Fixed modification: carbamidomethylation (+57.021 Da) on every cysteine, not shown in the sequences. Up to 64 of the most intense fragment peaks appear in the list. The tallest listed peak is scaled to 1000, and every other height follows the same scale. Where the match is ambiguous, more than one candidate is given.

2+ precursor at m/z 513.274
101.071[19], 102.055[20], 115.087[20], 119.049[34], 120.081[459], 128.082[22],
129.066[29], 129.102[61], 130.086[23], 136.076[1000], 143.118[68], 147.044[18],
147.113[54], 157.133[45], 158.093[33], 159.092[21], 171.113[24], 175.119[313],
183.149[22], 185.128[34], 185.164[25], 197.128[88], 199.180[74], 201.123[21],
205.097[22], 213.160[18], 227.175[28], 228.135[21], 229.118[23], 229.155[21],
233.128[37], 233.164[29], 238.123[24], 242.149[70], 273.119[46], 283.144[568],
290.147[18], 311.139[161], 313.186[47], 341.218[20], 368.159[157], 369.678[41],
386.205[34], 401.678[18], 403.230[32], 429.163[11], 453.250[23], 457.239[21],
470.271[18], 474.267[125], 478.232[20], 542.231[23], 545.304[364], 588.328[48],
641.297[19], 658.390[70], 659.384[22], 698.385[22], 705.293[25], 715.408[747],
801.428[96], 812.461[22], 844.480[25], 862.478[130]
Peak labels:
136.08 imm(Y)
715.41 y7
283.14 a2
120.08 imm(F)
545.30 y5
175.12 y1
311.14 b2
368.16 b3
862.48 y8
474.27 y4
658.39 y6
242.15 int. GIA
143.12 int. GI-CO
313.19 int. GIAA
273.12 y2-NH3
157.13 int. IA-CO
185.13 int. IA
386.21 y3-NH3
158.09 y1-NH3
403.23 y3
171.11 int. GI
229.12 int. LD
205.10 int. FG
698.39 y7-NH3
201.12 int. LD-CO
457.24 y4-NH3
290.15 y2
Match: YFGIAALDR - almost certain, 99%
Modified residues: none
Calculated monoisotopic mass: 1024.5342 Da
Explained intensity: 80%
Cleavages seen: 8 of 8
Precursor neutral mass: 1024.533 Da
Residues whose order the peaks leave open: none

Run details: Biological source: Homo sapiens. Sample conditions: run type: fraction series; strain: HCCLM3; material: cells; health: hepatocellular carcinoma; method: Q Exactive, data-dependent LC-MS/MS. Ion dissociation was performed by HCD.